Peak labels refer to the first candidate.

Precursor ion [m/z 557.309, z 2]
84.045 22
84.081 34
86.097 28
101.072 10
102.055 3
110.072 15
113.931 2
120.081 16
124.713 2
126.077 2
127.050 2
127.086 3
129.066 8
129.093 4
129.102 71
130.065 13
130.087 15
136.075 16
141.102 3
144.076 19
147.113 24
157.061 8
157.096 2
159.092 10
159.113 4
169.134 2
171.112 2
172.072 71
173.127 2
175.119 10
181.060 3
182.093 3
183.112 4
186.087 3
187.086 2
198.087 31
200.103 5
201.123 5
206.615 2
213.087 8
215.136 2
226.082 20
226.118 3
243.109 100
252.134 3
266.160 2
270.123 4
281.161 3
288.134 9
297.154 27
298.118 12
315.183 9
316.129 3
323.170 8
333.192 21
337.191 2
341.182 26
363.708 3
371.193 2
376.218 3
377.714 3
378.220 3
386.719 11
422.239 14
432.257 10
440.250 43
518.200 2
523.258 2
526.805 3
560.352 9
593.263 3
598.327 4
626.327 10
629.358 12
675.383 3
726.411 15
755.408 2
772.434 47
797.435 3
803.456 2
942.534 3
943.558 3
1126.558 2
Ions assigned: 147.11 is y(1) +K, 333.19 is y(2) +W, 432.26 is y(3) +V, 560.35 is y(4) +K, 675.38 is y(5) +D, 772.43 is y(6) +P, 386.72 is y(6)(2+), 942.53 is y(8) +AV, 172.07 is b(1) +(carb)-Q, 243.11 is b(2) +A, 129.10 is y(1)-H2O, 130.09 is y(1)-NH3, 315.18 is y(2)-H2O, 755.41 is y(6)-NH3, 377.71 is y(6)-H2O(2+), 226.08 is b(2)-NH3, 144.08 is a(1), 341.18 is internal PDK, 440.25 is internal VPDK, 626.33 is internal PDKVW, 84.05 is Q-NH3 immonium, 84.08 is K-NH3 immonium, 101.07 is Q immonium, 159.09 is W immonium
Rank 1: (carb)-QAVPDKVWK (confidence 0.99)
Mods: carbamylation on the N-terminus
Calculated mass: 1112.5978 Da
Explained intensity: 62%
Order not fixed by the main ion series: none

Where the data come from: The sample comes from Homo sapiens. Sample details: material: lung tissue; clinical group: adjacent non-tumor lung; method: label-free LC-MS/MS, Q Exactive, basic reversed-phase fractionation; fraction: bRPLC fraction 09. Enzyme: trypsin. The fragments were produced by HCD.